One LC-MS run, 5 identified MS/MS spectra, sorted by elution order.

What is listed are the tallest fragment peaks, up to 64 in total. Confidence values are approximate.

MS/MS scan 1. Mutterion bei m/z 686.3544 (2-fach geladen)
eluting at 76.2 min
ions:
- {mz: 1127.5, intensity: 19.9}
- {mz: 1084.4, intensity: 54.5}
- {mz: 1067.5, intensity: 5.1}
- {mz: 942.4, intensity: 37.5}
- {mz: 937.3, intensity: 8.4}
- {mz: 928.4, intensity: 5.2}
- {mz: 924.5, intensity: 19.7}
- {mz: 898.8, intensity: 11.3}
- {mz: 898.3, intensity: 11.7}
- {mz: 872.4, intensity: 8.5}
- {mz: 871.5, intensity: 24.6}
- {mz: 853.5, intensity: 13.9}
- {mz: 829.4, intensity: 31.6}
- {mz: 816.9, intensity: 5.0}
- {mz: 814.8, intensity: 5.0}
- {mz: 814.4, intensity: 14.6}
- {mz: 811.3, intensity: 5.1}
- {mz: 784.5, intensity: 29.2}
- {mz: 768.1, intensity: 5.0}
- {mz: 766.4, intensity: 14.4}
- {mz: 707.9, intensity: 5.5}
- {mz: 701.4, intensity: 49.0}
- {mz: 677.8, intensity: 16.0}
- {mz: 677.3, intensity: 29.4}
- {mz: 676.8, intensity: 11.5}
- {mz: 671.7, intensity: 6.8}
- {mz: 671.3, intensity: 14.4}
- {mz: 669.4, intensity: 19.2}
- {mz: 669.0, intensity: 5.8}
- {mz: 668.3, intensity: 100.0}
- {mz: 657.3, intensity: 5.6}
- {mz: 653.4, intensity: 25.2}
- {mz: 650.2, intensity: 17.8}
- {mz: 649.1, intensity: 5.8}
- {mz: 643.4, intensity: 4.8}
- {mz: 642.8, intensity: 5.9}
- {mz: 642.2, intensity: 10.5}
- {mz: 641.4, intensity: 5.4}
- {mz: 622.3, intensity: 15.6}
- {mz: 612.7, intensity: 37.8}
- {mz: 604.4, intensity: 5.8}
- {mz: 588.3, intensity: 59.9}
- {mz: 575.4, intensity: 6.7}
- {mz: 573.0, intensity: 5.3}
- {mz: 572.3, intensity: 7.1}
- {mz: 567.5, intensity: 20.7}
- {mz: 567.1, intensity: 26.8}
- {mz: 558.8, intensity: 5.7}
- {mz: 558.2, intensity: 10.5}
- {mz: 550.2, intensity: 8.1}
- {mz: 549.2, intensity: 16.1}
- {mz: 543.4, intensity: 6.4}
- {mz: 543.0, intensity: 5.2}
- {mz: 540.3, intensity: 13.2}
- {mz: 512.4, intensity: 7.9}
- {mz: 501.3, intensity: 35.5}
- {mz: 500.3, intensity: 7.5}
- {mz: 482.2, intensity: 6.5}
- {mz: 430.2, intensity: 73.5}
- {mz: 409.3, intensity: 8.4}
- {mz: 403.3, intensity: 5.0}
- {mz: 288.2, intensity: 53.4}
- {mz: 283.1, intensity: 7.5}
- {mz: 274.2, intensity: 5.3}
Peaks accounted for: y4 = 430.2, y5 +A = 501.3, y6 +S = 588.3, y7 +L = 701.4, y8 +L = 814.4, y12^2 = 622.3, b5 = 558.2, b6 +L = 671.3, b7 +L = 784.5, b8 +S = 871.5, b9 +A = 942.4, b5-H2O = 540.3, b6-H2O = 653.4, b7-H2O = 766.4, b9-H2O = 924.5, a3 = 288.2, parent-H2O^2 = 677.3, b8 13C = 872.4
Proposed sequence: EGEELLLSAPSAR
Confidence: secure
Runners-up: -

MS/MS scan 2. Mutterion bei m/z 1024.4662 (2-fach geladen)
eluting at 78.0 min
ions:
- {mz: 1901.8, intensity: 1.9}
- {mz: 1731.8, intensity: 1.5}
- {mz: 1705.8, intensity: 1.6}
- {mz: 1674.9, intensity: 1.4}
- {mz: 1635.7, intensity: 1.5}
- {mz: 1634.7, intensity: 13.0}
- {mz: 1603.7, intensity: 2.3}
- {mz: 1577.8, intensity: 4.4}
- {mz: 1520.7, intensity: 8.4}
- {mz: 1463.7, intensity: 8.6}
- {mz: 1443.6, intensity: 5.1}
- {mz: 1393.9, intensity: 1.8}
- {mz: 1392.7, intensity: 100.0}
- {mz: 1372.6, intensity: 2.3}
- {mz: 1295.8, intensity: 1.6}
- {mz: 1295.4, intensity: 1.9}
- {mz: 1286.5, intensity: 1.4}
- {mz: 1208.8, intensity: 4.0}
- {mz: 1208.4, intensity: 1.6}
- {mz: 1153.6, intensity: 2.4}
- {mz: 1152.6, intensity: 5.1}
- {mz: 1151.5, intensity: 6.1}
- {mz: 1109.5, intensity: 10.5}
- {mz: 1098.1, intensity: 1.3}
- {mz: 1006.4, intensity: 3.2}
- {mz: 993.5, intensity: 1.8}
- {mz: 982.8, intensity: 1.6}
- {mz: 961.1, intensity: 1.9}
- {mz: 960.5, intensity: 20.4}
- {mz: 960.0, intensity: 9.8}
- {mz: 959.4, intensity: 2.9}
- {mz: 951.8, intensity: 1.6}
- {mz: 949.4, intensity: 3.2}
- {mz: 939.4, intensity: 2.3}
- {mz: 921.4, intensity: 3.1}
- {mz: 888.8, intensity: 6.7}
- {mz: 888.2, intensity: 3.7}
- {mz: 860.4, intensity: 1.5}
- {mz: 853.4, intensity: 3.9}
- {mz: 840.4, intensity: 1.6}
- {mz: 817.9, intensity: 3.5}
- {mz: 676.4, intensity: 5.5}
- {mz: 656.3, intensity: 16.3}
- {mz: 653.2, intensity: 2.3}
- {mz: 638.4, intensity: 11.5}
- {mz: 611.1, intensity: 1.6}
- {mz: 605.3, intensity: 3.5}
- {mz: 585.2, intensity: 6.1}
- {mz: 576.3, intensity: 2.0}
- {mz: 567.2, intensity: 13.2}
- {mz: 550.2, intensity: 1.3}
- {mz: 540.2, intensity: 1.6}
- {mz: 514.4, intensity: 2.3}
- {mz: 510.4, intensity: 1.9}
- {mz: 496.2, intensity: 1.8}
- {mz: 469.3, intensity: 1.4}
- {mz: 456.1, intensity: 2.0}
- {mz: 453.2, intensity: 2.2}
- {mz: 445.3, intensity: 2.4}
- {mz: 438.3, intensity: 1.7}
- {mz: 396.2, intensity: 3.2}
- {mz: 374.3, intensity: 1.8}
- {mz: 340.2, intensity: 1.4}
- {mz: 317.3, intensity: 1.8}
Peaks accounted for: y3 +GIK = 317.3, y5 +AG = 445.3, y6 +C[+57.0215] = 605.3, y7 +A = 676.4, y9 +C[+57.0215]L = 949.4, y10 +C[+57.0215] = 1109.5, y13 +PSV = 1392.7, y14 +A = 1463.7, y15 +G = 1520.7, y16 +G = 1577.8, y17 +G = 1634.7, y17^2 = 817.9, y18^2 +A = 853.4, y19^2 +A = 888.8, y21^2 +AA = 960.0, b8 = 585.2, b9 +A = 656.3, b12 +PSV = 939.4, b15 +C[+57.0215]C[+57.0215]L = 1372.6, b16 +A = 1443.6, b17 +C[+57.0215] = 1603.7, b5-H2O = 396.2, b6-H2O = 453.2, b8-H2O = 567.2, b9-H2O = 638.4, b12-H2O = 921.4, y13 13C = 1393.9, y17 13C = 1635.7
Proposed sequence: EAAAAGGGAPSVC[+57.0215]C[+57.0215]LAC[+57.0215]AGGIK
Confidence: secure
Runners-up: -

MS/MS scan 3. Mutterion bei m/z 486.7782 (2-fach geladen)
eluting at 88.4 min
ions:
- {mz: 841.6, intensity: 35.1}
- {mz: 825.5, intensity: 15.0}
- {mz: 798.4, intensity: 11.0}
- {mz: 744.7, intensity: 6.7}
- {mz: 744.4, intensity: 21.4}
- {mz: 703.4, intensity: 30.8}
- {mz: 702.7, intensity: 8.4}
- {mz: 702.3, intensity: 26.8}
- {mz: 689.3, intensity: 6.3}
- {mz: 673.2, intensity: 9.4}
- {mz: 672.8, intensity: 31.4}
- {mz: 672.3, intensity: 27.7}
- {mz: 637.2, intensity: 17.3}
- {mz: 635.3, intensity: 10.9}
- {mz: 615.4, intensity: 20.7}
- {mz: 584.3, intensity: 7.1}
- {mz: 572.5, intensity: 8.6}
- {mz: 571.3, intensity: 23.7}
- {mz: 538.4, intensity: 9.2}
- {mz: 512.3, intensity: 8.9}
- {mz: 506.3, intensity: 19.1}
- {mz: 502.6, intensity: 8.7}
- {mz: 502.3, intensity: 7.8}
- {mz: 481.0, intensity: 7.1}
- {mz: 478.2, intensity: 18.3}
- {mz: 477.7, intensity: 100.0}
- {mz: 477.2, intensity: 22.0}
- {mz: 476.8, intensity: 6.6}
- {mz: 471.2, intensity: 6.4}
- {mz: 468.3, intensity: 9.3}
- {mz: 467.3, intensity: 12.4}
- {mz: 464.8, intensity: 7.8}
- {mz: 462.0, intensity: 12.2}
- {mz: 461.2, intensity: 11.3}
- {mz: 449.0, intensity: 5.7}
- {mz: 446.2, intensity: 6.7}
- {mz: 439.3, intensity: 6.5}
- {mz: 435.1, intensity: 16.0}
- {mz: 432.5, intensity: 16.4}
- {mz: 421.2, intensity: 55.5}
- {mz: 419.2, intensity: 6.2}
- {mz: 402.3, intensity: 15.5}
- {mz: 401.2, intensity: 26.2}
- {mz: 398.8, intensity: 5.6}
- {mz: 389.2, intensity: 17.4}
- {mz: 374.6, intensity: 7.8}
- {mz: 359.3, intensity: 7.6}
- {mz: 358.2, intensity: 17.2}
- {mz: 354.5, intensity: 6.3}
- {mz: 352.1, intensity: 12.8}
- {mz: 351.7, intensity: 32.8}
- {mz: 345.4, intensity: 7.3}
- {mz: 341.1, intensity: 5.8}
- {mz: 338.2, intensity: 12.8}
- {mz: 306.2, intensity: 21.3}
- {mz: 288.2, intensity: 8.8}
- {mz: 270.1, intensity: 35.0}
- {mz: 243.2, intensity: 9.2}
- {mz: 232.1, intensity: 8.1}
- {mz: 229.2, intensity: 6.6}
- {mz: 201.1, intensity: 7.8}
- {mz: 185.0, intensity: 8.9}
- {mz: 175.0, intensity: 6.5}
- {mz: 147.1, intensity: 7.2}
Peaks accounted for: y1 +R = 175.0, y2 +L = 288.2, y3 +T = 389.2, y4 +L = 502.3, y5 +L = 615.4, y6 +E = 744.4, y7 +P = 841.6, y7^2 = 421.2, b2 +MP = 229.2, b3 +E = 358.2, b4 +L = 471.2, b5 +L = 584.3, b7 +TL = 798.4, y2-H2O = 270.1, b3-NH3 = 341.1, a2 = 201.1, parent-H2O^2 = 477.7
Proposed sequence: MPELLTLR
Confidence: secure
Runners-up: -

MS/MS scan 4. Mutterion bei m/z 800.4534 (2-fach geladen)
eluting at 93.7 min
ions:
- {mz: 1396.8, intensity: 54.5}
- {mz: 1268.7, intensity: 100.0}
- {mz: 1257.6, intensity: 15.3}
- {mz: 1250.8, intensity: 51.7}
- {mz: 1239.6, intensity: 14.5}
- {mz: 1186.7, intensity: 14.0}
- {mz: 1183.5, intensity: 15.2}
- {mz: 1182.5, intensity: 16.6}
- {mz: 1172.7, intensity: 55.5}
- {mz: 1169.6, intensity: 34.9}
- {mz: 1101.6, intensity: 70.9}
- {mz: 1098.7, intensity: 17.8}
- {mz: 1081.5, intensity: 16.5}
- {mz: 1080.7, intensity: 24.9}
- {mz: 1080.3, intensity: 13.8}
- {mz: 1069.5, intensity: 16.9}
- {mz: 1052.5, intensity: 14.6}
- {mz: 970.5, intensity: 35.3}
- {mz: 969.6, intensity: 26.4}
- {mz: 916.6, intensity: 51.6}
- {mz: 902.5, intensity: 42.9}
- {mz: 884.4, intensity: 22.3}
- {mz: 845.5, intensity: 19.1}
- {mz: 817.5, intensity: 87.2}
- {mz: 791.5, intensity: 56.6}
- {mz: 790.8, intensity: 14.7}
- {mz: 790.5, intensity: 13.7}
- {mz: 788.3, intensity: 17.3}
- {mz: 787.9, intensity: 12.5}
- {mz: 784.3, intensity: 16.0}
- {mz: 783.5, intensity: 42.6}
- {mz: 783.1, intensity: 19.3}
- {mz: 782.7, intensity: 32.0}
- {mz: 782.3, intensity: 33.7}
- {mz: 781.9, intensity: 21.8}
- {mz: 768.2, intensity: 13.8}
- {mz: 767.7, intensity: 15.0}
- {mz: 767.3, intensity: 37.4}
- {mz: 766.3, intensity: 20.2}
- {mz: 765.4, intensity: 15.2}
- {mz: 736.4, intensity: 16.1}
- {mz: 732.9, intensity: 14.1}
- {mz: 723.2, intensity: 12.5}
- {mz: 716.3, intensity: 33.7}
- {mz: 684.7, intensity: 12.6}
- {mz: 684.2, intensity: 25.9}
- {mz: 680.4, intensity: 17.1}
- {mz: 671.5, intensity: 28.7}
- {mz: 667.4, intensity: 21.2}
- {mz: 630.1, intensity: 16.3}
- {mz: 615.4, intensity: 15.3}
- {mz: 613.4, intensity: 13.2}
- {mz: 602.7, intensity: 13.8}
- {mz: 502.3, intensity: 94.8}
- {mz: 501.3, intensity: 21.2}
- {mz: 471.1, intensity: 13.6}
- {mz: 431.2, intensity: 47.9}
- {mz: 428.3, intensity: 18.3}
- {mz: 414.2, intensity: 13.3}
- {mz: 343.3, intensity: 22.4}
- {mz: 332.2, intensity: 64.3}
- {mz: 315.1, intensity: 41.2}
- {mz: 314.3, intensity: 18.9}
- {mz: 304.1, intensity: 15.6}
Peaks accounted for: y3 +QGK = 332.2, y4 +V = 431.2, y5 +A = 502.3, y6 +L = 615.4, y7 +T = 716.3, y8 +T = 817.5, y9 +V = 916.6, y11 +NA = 1101.6, y12 +A = 1172.7, b4 = 315.1, b5 +L = 428.3, b7 +AN = 613.4, b8 +A = 684.2, b9 +V = 783.5, b10 +T = 884.4, b12 +TL = 1098.7, b13 +A = 1169.6, b14 +V = 1268.7, b15 +Q = 1396.8, y3-H2O = 314.3, y4-NH3 = 414.2, y10-H2O = 969.6, b8-NH3 = 667.4, b9-H2O = 765.4, b12-H2O = 1080.7, parent-H2O^2 = 791.5, b12-H2O 13C = 1081.5
Proposed sequence: TAAALANAVTTLAVQGK
Confidence: secure
Runners-up: -

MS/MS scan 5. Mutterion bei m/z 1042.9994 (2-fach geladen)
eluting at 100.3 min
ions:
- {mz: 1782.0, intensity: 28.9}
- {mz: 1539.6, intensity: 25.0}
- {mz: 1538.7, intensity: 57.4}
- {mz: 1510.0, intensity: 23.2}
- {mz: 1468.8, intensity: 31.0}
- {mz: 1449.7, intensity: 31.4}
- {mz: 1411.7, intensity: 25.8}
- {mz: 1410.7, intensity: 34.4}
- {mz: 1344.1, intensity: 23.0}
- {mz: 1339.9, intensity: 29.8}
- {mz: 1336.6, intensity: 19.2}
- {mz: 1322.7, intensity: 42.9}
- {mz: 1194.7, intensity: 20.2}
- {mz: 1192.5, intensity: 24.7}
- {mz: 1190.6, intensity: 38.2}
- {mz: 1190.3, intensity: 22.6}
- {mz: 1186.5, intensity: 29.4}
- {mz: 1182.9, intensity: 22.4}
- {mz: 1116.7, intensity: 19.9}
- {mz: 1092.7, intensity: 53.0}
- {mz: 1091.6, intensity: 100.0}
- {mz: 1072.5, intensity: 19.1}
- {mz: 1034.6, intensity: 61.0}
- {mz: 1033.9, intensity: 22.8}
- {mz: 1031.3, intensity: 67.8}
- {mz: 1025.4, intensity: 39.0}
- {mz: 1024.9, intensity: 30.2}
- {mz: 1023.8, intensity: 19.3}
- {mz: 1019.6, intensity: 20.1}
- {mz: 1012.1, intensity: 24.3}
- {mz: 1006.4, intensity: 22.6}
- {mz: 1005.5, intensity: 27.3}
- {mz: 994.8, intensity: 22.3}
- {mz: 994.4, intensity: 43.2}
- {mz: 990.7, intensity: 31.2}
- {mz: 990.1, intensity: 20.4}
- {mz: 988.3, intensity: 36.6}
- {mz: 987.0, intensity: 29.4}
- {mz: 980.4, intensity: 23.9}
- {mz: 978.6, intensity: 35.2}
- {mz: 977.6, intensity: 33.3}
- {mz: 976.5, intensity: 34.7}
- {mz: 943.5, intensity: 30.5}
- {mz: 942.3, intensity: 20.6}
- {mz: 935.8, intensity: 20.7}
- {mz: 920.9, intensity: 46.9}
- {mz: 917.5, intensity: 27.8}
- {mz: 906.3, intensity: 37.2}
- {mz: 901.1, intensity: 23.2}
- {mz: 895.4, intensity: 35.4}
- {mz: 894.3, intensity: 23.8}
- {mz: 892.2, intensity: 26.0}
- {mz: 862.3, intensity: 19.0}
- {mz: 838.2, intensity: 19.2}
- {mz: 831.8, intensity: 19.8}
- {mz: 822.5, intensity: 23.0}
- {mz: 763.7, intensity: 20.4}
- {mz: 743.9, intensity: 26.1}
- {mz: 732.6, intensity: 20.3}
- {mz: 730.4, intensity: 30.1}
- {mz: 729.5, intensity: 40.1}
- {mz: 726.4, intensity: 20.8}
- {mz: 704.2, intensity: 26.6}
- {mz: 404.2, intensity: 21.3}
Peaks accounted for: y10 = 1034.6, y11 +G = 1091.6, y12 +V = 1190.6, y14 +GY = 1410.7, y16 +GA = 1538.7, b8 = 895.4, b9 +V = 994.4, b9-H2O = 976.5, parent-H2O^2 = 1033.9, y11 13C = 1092.7, y14 13C = 1411.7, y16 13C = 1539.6
Proposed sequence: IC[+57.0215]C[+57.0215]LGAGYVGGPTMSVIAMK
Confidence: probable
Runners-up: -

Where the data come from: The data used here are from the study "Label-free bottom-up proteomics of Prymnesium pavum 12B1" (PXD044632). Species sampled: Prymnesium parvum. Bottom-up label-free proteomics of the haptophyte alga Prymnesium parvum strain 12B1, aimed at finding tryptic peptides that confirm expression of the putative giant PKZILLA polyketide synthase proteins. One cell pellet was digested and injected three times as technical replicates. Recorded for this sample: strain: 12B1; material: lyophilized cell pellet; extract: tryptic peptides (urea/SDS lysate). The protease used was trypsin. The instrument was Orbitrap Fusion, and the fragmentation method was CID. Fragment m/z values are accurate only to about 0.5.